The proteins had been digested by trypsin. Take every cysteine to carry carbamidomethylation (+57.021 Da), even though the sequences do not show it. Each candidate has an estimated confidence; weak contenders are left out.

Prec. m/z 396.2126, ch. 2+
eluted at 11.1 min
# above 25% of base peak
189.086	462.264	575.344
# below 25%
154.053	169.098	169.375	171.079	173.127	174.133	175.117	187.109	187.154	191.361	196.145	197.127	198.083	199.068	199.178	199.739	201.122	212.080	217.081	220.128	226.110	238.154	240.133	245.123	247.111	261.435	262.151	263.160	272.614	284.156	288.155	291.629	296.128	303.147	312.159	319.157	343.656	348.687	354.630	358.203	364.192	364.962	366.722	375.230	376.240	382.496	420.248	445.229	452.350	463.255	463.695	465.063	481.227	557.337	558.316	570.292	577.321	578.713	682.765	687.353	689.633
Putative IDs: {"DTLSISR": 0.99}
Modifications: none
Chemical formula: C32H58N10O13
Theoretical neutral mass: 790.4185 Da
Mass error: -9.9 ppm
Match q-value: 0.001
Measured neutral mass: 790.411 Da
Residues the ladder does not order: D1-T2
Fragment annotation:
ion	m/z
y4	462.264
y5	575.344
a2	189.086
y3	375.230
b2	217.081
b2-H2O	199.068
internal-LS	201.122
y1	175.117
y2	262.151
y3-NH3	358.203
y2-NH3	245.123
internal-LS-CO	173.127
y4-NH3	445.229
b3-H2O	312.159
y5-NH3	558.316
y5-H2O	557.337
internal-SIS	288.155